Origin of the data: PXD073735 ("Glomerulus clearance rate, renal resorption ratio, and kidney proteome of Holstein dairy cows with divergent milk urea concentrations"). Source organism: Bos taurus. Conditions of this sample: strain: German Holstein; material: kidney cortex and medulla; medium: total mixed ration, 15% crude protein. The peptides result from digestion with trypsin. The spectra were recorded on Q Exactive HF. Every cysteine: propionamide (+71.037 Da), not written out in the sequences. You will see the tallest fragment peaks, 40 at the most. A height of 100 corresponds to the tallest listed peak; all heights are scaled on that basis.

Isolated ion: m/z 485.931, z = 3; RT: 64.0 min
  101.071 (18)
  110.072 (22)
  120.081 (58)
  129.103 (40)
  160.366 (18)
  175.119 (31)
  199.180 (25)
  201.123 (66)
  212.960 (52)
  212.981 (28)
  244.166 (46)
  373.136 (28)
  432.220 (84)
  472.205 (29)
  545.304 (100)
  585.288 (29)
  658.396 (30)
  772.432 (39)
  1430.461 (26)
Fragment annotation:
ion	m/z
y1 +R	175.119
y3 +QE	432.220
y4 +I	545.304
y5 +I	658.396
y6 +N	772.432
b4	472.205
b5 +I	585.288
int DQE	373.136
immonium Q	101.071
Match: VDQEIVNIIQER
Confidence in the match: 99%
Modifications: none | Molecular formula: C62H106N18O22 | Monoisotopic mass: 1454.7729 Da | Share of listed intensity explained: 50% | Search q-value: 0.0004 | Protein match: NADH dehydrogenase [ubiquinone] 1 beta subcomplex subunit 10 (NDUFB10, Q02373) | Residues: 98-109 | Residues the ladder does not order: V1-E4, Q10-E11